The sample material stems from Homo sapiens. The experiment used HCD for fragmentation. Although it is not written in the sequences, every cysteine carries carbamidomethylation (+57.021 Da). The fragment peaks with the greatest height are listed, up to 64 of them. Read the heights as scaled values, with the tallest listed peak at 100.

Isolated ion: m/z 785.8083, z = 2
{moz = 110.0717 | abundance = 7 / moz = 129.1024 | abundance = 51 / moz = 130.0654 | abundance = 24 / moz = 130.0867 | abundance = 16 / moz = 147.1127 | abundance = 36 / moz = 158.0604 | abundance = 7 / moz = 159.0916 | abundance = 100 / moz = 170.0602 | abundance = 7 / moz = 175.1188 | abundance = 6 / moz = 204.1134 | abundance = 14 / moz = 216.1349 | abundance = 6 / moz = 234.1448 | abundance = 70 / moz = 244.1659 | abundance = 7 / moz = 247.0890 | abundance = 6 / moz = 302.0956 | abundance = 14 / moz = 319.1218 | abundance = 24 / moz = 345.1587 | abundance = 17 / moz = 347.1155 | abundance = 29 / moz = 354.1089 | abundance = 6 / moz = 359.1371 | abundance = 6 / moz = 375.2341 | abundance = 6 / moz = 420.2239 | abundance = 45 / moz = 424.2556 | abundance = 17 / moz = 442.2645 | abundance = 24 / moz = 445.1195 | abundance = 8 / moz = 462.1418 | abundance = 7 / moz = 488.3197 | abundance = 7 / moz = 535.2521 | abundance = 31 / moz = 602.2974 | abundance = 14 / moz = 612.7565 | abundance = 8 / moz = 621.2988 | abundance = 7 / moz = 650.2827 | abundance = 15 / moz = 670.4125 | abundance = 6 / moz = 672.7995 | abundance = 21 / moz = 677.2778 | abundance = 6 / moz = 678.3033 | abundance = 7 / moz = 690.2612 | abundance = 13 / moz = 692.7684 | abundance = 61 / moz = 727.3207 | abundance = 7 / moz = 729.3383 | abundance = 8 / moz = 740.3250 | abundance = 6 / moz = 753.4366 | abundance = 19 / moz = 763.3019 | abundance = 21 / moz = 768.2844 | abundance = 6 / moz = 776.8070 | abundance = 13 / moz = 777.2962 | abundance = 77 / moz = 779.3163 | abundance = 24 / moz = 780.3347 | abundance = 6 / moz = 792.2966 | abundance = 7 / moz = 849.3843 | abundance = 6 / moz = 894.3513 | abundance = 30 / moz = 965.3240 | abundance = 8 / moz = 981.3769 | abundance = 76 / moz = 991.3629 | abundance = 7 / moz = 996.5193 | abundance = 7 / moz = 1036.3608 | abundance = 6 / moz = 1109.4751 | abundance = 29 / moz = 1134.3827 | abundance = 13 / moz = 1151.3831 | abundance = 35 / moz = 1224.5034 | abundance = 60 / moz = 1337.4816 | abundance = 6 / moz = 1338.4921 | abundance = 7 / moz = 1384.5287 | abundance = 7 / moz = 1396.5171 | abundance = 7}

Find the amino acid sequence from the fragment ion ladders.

The neutral mass of the precursor (m/z 785.8083, 2+) is 1569.602 Da.

y ladder, read from the C-terminal end, beginning with water plus a proton (19.018):
y1 147.1127: +128.0949 = K
y2 234.1448: +87.0321 = S
y3 420.2239: +186.0791 = W
y4 535.2521: +115.0282 = D
y5 650.2827: +115.0306 = D
y6 779.3163: +129.0336 = E
y7 894.3513: +115.0350 = D
y8 981.3769: +87.0256 = S
y9 1109.4751: +128.0982 = K
y10 1224.5034: +115.0283 = D
y11 1384.5287: +160.0253 = C(+57.02)
Whole peptide (MH+) minus the last y ion: 186.08 = W

Reading from the N-terminal end, the b series starts at a proton (1.007):
b2 347.1155: +346.1082 = possibly C(+57.02) + W
b3 462.1418: +115.0263 = D
b5 677.2778: +215.1360 = possibly K + S
b6 792.2966: +115.0188 = D
b8 1036.3608: +244.0642 = possibly D + E
b9 1151.3831: +115.0223 = D
b10 1337.4816: +186.0985 = W
Delta (MH+ - H2O - last b): 215.12 = possibly K + S

The matched peptide reads WCDKSDEDDWSK and has a calculated mass of 1569.604 Da.

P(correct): 0.99
Fragment annotation:
129.10,y1-H2O
130.09,y1-NH3
147.11,y1
159.09,immonium W
216.13,y2-H2O
234.14,y2
319.12,a2
347.12,b2
420.22,y3
462.14,b3
535.25,y4
612.76,y10++
650.28,y5
677.28,b5
692.77,y11++
776.81,p-H2O++
777.30,p-NH3++
779.32,y6
792.30,b6
894.35,y7
981.38,y8
1036.36,b8
1109.48,y9
1134.38,b9-NH3
1151.38,b9
1224.50,y10
1337.48,b10
1338.49,b10 isotope
1384.53,y11